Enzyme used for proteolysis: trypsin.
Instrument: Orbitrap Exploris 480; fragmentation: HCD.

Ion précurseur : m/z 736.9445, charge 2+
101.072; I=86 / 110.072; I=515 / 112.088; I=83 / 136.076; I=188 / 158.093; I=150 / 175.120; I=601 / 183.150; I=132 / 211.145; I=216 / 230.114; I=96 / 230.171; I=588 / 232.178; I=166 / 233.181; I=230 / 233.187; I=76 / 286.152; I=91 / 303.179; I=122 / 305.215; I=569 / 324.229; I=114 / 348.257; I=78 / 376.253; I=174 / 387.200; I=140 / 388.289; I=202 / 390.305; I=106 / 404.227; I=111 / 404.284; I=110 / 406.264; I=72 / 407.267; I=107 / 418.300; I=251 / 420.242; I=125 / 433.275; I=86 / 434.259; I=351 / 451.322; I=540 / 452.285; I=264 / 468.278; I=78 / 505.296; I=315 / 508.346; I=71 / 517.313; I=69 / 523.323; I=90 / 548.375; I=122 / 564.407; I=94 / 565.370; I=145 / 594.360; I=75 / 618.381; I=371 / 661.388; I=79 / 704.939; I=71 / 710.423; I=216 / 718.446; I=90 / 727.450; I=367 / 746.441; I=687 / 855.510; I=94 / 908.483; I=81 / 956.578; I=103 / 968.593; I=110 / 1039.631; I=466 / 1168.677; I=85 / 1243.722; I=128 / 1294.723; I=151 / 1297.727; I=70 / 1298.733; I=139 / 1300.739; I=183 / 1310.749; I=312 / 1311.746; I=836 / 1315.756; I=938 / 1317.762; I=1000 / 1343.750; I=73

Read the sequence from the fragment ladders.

Converting the precursor at m/z 736.9445 (2+) to neutral mass gives 1471.874 Da.

For the y series, read from the C-terminus and start from water plus a proton (19.018):
y1 175.120: +156.102 = R
y2 303.179: +128.059 = Q
y3 404.227: +101.048 = T
y4 517.313: +113.086 = L/I
y6 727.450: +210.137 = a gap consistent with L/I + P
y7 855.510: +128.060 = Q
y8 968.593: +113.083 = L/I
y9 1039.631: +71.038 = A
Gap between the last y ion and the whole peptide (MH+): 433.25 = E with the terminal +304.21

b ions: N-terminus first, starting mass one proton (1.007):
b1 434.259: +433.252 = E with the terminal +304.21
b2 505.296: +71.037 = A
b3 618.381: +113.085 = L/I
b4 746.441: +128.060 = Q
b6 956.578: +210.137 = a gap consistent with L/I + P

Partial sequence: [+304.2071]-EALQ(210.137 Da)LTQR. L stands for leucine or isoleucine, which have the same mass.

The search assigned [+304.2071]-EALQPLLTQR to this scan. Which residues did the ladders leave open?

Gap 210.137 -> PL (210.137)
The whole peptide comes to 1471.868 Da, against 1471.874 measured.

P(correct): 0.99
Ions assigned: b4 = 746.44 | y1 = 175.12 | intact tag = 305.22 | y9 = 1039.63 | b3 = 618.38 | y6 = 727.45 | b1 = 434.26 | b2 = 505.30 | y6-NH3 = 710.42 | y1-NH3 = 158.09 | y3-NH3 = 387.20 | y2 = 303.18 | int PLL = 324.23 | y3 = 404.23 | y8 = 968.59 | b6 = 956.58 | y7 = 855.51 | y2-NH3 = 286.15 | a4 = 718.45 | imm(Q) = 101.07 | imm(R-NH3) = 112.09 | a1 = 406.26 | y4 = 517.31